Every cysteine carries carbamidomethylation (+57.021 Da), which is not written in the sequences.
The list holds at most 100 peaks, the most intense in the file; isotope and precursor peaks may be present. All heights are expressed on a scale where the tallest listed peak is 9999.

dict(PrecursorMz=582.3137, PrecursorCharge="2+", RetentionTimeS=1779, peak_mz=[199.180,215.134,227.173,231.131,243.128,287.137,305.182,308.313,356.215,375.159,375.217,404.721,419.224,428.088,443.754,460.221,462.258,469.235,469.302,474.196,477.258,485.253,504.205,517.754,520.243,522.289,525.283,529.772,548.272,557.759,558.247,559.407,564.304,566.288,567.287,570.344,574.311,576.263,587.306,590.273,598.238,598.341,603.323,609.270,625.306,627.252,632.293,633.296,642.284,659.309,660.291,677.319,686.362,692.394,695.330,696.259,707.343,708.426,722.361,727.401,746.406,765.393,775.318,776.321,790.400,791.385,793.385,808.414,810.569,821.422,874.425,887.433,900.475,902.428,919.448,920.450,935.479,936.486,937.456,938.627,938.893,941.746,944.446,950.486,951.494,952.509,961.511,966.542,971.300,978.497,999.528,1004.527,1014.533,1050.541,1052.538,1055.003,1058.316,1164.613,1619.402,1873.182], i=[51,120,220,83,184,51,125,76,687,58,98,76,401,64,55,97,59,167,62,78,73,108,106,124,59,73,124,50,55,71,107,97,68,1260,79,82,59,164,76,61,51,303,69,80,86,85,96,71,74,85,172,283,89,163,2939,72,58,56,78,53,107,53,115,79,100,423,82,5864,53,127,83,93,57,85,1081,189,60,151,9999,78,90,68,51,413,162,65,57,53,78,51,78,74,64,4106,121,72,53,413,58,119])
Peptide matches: {"ILELEFNGTK": "99%"}
PTMs: none
Elemental formula: C53H86N12O17
Calculated mass: 1162.6234 Da
Precursor error: -9.1 ppm
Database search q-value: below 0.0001
Observed mass: 1162.613 Da
Residues whose order the peaks leave open: G8-K10
Labelled peaks: 199.18 a2+, 227.17 b2+, 231.13 y2-NH3+, 305.18 y3+, 356.22 b3+, 419.22 y4+, 460.22 y8-H2O++, 469.24 y8++, 469.30 b4+, 548.27 y5-H2O+, 566.29 y5+, 567.29 y5+ iso1, 570.34 a5+, 598.34 b5+, 677.32 y6-H2O+, 695.33 y6+, 727.40 b6-H2O+, 790.40 y7-H2O+, 791.39 y7-NH3+, 808.41 y7+, 919.45 y8-H2O+, 920.45 y8-H2O+ iso1, 937.46 y8+, 1050.54 y9+

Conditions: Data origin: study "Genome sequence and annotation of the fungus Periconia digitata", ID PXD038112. The origin of the sample is Periconia digitata. Recorded for this sample: strain: Y3 (CNCM I-4278); material: mycelium. Enzymatic digestion was performed using trypsin. Run on timsTOF Pro.